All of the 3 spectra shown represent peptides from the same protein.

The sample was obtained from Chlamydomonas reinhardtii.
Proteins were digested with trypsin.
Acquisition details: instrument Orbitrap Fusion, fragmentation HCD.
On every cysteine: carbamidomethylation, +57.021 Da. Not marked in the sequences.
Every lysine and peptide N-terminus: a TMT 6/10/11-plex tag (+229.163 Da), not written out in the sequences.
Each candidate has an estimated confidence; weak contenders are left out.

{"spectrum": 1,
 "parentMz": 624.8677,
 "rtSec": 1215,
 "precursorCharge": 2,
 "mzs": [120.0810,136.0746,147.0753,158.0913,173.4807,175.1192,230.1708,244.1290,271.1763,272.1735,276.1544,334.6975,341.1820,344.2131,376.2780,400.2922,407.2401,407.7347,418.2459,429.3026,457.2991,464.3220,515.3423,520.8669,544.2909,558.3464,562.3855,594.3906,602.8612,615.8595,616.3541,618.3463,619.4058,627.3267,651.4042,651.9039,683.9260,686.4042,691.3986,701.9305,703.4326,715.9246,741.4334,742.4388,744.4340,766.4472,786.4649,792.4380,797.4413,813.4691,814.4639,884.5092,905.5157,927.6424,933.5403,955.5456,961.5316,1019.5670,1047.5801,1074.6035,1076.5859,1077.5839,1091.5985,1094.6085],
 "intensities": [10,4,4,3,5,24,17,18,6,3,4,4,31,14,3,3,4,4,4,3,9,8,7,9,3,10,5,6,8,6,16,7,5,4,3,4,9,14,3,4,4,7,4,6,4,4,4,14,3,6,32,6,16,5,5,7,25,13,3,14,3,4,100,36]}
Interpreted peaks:
175.1192 y1 +R
792.4380 y6
905.5157 y7 +L
344.2131 b1 +N
457.2991 b2 +L
558.3464 b3 +T
686.4042 b4 +Q
814.4639 b5 +Q
961.5316 b6 +F
158.0913 y1-NH3
271.1763 y2-NH3
418.2459 y3-NH3
797.4413 b5-NH3
429.3026 a2
786.4649 a5
933.5403 a6
615.8595 prec-H2O^2+
616.3541 prec-NH3^2+
120.0810 imm. F
230.1708 tag ion
Proposed sequence: NLTQQFIR, probability 99%

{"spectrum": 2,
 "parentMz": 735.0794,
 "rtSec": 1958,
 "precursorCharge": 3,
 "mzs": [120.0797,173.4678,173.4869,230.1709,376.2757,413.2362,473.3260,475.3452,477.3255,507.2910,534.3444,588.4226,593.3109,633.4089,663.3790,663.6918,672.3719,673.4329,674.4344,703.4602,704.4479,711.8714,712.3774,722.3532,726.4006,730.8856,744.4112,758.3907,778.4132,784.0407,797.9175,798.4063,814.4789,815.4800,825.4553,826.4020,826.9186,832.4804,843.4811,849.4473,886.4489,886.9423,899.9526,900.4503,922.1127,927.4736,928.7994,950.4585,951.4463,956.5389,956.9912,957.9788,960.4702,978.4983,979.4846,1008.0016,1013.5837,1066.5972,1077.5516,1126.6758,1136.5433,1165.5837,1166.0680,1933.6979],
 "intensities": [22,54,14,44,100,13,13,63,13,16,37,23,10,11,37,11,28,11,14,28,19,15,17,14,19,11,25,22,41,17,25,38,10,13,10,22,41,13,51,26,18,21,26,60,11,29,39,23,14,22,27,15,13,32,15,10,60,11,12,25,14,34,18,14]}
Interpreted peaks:
376.2757 y1 +K
477.3255 y2 +T
534.3444 y3 +G
663.3790 y4 +E
778.4132 y5 +D
849.4473 y6 +A
978.4983 y7 +E
1077.5516 y8 +V
744.4112 b6
843.4811 b7 +V
1013.5837 b9 +IG
1126.6758 b10 +L
960.4702 y7-H2O
672.3719 y11-NH3^2+
726.4006 b6-H2O
825.4553 b7-H2O
815.4800 a7
413.2362 LVEA internal
230.1709 tag ion
Proposed sequence: GLEAGSVIGLVEADEGTK, probability 99%

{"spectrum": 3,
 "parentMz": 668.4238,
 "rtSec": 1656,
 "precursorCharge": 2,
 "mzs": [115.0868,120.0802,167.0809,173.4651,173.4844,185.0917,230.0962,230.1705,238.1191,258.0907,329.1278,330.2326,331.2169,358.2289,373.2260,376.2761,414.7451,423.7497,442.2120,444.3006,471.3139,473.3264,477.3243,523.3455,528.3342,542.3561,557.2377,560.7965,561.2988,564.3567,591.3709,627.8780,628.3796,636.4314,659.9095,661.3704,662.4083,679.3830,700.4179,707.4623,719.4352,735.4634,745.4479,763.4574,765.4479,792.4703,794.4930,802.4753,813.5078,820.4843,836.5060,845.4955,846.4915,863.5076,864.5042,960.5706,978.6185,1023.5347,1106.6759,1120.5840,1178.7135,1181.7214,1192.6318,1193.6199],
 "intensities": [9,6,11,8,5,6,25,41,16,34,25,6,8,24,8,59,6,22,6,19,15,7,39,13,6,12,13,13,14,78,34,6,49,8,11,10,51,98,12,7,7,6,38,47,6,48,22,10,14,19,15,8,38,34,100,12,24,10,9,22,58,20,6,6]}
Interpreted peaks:
376.2761 y1 +K
523.3455 y2 +F
636.4314 y3 +L
707.4623 y4 +A
794.4930 y5 +S
978.6185 y7 +LA
358.2289 b1 +Q
471.3139 b2 +L
542.3561 b3 +A
700.4179 b5 +SA
813.5078 b6 +L
960.5706 b7 +F
330.2326 a1
659.9095 prec-NH3^2+
120.0802 imm. F
230.1705 tag ion
Proposed sequence: QLASALFK, probability 99%

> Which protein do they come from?
Uncharacterized protein (CHLRE_12g507450v5, A8IK60).

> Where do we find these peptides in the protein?
NLTQQFIR (9-16), QLASALFK (148-155), GLEAGSVIGLVEADEGTK (176-193).

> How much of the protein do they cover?
34 of 309 residues; coverage 11%.